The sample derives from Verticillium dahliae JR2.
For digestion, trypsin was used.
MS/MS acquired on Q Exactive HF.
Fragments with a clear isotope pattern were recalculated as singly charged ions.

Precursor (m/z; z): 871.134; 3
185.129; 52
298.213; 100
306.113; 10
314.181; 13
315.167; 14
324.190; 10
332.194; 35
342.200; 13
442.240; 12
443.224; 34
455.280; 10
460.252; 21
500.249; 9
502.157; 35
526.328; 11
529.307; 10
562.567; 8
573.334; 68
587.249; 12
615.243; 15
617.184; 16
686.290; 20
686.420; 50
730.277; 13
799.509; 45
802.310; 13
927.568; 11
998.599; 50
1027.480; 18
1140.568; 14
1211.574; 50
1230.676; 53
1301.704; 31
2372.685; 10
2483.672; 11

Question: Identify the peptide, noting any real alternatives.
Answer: ALIIDPEC[Carbamidomethyl]DIAVATMAQLLLQQGK (high, 99%)

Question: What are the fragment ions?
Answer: 332.194 -> y(3), 460.252 -> y(4), 573.334 -> y(5), 686.420 -> y(6), 799.509 -> y(7), 927.568 -> y(8), 998.599 -> y(9), 1230.676 -> y(11), 1301.704 -> y(12), 185.129 -> b(2), 298.213 -> b(3), 526.328 -> b(5), 1027.480 -> b(9), 1140.568 -> b(10), 1211.574 -> b(11), 314.181 -> y(3)-H2O, 315.167 -> y(3)-NH3, 442.240 -> y(4)-H2O, 443.224 -> y(4)-NH3, 342.200 -> int IID, 502.157 -> int DPEC[Carbamidomethyl], 615.243 -> int PEC[Carbamidomethyl]DI

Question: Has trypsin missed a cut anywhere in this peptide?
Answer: No site was missed.